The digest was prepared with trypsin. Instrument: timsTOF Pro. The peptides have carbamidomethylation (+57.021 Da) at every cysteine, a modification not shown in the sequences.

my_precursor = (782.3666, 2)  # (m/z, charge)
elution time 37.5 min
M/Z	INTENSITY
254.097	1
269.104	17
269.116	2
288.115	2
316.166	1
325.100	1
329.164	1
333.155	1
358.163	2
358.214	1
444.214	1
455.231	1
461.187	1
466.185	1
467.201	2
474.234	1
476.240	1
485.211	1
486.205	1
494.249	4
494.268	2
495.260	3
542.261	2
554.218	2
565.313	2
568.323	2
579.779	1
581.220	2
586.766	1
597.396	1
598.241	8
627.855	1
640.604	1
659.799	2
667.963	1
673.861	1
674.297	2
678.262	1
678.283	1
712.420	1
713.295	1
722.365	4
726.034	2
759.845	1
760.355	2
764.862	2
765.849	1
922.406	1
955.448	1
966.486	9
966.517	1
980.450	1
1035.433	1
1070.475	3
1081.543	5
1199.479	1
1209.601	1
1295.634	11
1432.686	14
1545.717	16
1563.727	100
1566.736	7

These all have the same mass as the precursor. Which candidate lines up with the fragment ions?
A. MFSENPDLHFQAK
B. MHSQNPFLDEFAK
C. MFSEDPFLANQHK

The answer is B.

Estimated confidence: high, 99%
Ions assigned: y4 (494.27), y6 (722.37), y8 (966.49), y11 (1295.63), y12 (1432.69), b2 (269.10), b5 (598.24), b8 (955.45), b9 (1070.48), b4-H2O (466.19), b5-NH3 (581.22), b6-NH3 (678.26), precursor (1563.73), internal LDE (358.16), internal PFL (358.21), internal HSQN (467.20)